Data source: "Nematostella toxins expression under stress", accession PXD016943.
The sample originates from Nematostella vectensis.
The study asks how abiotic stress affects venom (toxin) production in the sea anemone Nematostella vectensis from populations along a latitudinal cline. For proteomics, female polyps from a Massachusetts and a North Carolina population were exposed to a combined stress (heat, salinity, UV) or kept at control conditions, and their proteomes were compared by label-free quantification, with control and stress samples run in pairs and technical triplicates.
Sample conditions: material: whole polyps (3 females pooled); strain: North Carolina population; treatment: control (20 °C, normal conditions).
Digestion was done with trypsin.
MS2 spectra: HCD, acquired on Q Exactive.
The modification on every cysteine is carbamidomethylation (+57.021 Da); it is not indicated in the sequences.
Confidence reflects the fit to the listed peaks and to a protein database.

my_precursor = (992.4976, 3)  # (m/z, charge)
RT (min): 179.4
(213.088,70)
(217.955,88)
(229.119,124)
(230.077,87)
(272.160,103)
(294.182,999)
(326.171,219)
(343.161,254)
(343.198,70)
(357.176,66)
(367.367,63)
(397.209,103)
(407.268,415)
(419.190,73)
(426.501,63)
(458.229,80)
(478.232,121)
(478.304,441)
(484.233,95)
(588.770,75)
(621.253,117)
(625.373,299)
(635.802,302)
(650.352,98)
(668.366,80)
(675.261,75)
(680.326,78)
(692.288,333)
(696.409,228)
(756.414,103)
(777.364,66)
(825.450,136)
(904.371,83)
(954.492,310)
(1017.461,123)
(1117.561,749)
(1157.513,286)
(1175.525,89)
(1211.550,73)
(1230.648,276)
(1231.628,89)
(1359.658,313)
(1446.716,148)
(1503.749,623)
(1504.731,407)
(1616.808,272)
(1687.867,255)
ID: LDNYDAPDIASIAIGSELYEEAFAIFK [99%]
Modifications: none
Elemental formula: C137H203N29O45
Calculated monoisotopic mass: 2974.4488 Da
Error: +7.5 ppm
Bonds covered: 21 of 26
Species: Nematostella vectensis
Order taken from the database: L1-D2, Y4-D5, P7-D8, A10-S11, F26-K27
Peak assignments: {"y_2": 294.182, "y_3": 407.268, "y_4": 478.304, "y_5": 625.373, "y_6": 696.409, "y_7": 825.450, "y_8": 954.492, "y_9": 1117.561, "y_10": 1230.648, "y_12": 1446.716, "y_13": 1503.749, "y_15": 1687.867, "b_2": 229.119, "b_3": 343.161, "b_5": 621.253, "b_6": 692.288, "b_8": 904.371, "b_9": 1017.461, "b_11": 1175.525, "b_13": 1359.658, "b_16": 1616.808, "b_6-NH3": 675.261, "b_11-H2O": 1157.513, "internal PD": 213.088, "internal DN": 230.077, "internal IAS": 272.160, "internal PDI": 326.171, "internal ASIA": 343.198, "internal APDI": 397.209, "internal EAFA": 419.190}